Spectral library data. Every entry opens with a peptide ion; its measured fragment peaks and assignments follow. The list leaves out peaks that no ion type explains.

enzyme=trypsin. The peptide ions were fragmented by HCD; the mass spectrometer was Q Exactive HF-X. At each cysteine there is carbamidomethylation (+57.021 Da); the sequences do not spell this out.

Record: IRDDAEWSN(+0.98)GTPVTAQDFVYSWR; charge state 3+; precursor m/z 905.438
101.073	20	immonium Q
120.083	24	immonium F
136.078	40	immonium Y
159.094	55	immonium W
175.122	69	y1
272.165	19	internal-VTA
280.170	25	internal-TPV-18
298.180	38	internal-TPV
315.135	19	internal-AQD
361.202	22	y2
448.236	47	y3
541.761	26	y8-18^2
611.303	90	y4
663.305	23	b12-18^2
677.334	20	y11-18^2
700.338	63	b6
710.371	50	y5
734.875	73	y12^2
857.440	61	y6
886.420	53	b7
955.441	18	b8-18
972.470	90	y7
973.459	68	b8
1088.476	30	b9
1100.525	86	y8
1125.529	66	b20-17^2
1145.503	29	b10
1171.566	85	y9
1228.550	36	b11-18
1246.551	97	b11
1272.619	100	y10
1442.661	18	b13
1468.737	63	y12
How sure: confident, 99%

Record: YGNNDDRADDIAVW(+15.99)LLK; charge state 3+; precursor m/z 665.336
129.104	9	y1-18
130.088	7	y1-17
136.078	100	immonium Y
147.115	14	y1
157.136	15	internal-IA-28
159.094	10	immonium W
185.131	7	internal-IA
187.147	9	y3^2
193.100	8	a2
221.095	13	b2
260.201	8	y2
316.169	3	internal-W(+15.99)L
335.140	2	b3
373.193	3	internal-AVW(+15.99)
373.286	4	y3
486.281	3	internal-IAVW(+15.99)
568.721	5	b10^2
575.367	8	y4
658.389	3	y11^2
659.666	3	parent-17^3
674.436	7	y5
715.899	5	y12^2
716.399	6	y12^2 iso1
745.471	14	y6
773.412	5	y13^2
858.550	4	y7
878.945	2	y15-17^2
887.452	11	y15^2
907.452	6	y16-17^2
915.967	22	y16^2
973.596	2	y8
1119.419	2	b10-17
1136.439	3	b10
How sure: fairly confident, 90%

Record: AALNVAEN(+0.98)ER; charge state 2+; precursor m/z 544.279
102.057	5	immonium E
115.088	19	a2
143.084	23	b2
158.094	4	y1-17
175.122	21	y1
256.169	16	b3
285.160	4	internal-NVA
299.176	8	internal-ALN
304.166	100	y2
327.208	7	internal-LNV
353.183	6	b4-17
370.212	17	b4
398.246	3	internal-ALNV
401.183	4	y3-18
419.195	21	y3
441.291	5	a5
452.257	6	b5-17
469.280	8	b5
548.239	23	y4
619.278	81	y5
718.349	30	y6
815.368	9	y7-17
832.393	51	y7
928.452	4	y8-17
945.479	11	y8
How sure: confident, 99%

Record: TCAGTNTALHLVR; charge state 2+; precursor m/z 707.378
110.073	5	immonium H
175.122	41	y1
234.094	27	a2
262.089	73	b2
274.191	18	y2
289.099	5	internal-CAG
333.127	21	b3
387.276	29	y3
524.337	42	y4
541.317	9	y10^2
576.836	26	y11^2
637.426	25	y5
648.342	13	y12-17^2
656.851	20	y12^2
698.371	25	parent-18^2
698.869	27	parent-17^2
809.510	25	y7
906.526	5	y8-17
923.552	34	y8
1063.606	7	y10-18
1081.624	73	y10
1135.633	9	y11-17
1152.662	100	y11
How sure: confident, 99%